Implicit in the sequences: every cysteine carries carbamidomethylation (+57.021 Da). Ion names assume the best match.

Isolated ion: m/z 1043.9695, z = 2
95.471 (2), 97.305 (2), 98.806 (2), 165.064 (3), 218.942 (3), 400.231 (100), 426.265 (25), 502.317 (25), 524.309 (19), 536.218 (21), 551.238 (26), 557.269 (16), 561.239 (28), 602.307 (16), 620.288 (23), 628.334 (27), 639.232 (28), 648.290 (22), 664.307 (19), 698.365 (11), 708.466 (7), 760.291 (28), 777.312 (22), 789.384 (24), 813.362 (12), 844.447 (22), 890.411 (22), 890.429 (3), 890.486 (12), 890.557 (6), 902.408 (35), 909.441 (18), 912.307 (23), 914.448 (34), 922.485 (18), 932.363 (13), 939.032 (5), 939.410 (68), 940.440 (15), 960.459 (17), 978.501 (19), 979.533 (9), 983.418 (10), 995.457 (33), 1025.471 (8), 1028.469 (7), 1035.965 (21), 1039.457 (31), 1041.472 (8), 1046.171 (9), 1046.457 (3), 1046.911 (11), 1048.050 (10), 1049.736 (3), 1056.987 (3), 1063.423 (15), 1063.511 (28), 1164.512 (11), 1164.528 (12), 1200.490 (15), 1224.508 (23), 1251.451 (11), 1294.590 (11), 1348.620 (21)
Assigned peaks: 400.23 -> y3; 628.33 -> y5; 902.41 -> y7; 1039.46 -> y8; 995.46 -> y16^2; 648.29 -> b5; 777.31 -> b6; 760.29 -> b6-17
Top candidate: PINYCETGLHNCDIPQR (0.35)

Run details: Organism: Homo sapiens. Sample conditions: material: esophagogastric junction tissue. Proteins were cut into peptides with trypsin. Acquired on autoflex.